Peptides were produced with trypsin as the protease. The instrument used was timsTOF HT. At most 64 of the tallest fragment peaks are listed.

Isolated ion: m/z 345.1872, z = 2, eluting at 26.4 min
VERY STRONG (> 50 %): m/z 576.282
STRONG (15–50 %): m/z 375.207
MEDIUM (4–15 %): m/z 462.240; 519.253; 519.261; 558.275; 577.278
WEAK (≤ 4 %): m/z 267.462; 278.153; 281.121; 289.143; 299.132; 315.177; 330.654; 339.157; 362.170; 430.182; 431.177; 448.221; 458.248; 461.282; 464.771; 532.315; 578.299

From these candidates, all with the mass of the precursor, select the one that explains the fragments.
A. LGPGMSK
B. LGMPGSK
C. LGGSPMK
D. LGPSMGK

It's C: LGGSPMK. b and y ions matched: 2 for A, 2 for B, 5 for C and 2 for D.

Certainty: 99%
Explained peaks: 278.153 = y2; 375.207 = y3; 462.240 = y4; 519.261 = y5; 576.282 = y6; 558.275 = y6-H2O